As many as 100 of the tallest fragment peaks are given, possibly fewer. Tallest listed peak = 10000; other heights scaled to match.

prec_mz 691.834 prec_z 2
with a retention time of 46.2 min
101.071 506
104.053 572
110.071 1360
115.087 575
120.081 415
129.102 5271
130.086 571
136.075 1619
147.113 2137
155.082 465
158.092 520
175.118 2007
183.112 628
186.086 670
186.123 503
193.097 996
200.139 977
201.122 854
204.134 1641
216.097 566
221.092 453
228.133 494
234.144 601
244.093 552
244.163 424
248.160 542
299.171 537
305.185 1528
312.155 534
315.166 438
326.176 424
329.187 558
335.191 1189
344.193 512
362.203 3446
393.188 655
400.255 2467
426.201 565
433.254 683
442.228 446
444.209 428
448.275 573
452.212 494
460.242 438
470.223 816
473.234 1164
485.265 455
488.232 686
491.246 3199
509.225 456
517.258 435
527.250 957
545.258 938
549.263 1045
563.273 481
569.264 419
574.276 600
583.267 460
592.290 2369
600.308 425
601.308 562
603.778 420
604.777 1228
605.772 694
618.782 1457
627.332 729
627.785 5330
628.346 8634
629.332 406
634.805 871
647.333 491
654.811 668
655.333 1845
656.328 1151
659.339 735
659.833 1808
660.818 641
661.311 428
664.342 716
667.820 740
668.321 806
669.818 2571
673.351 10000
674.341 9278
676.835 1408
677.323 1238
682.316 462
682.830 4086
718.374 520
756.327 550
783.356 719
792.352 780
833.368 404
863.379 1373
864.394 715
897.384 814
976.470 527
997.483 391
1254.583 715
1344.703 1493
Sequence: KADADVIM(+15.99)GMTSK (confidence 0.55); or KADADVIMGM(+15.99)TSK (confidence 0.40)
The peaks do not settle the modification site.
Ions assigned (top candidate): 104.053: M immonium; 129.102: y1-H2O; 130.086: y1-NH3; 147.113: y1; 183.112: b2-NH3; 200.139: b2; 234.144: y2; 315.166: b3; 335.191: y3; 583.267: b6-NH3; 600.308: b6; 618.782: b12²⁺; 627.785: y12²⁺; 659.833: precursor-CH4SO²⁺; 682.830: precursor-H2O²⁺; 997.483: y9; 1254.583: y12

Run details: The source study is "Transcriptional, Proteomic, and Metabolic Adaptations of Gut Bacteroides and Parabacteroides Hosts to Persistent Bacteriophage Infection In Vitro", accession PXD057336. The digestion used trypsin. These are HCD spectra acquired on Orbitrap Exploris 480.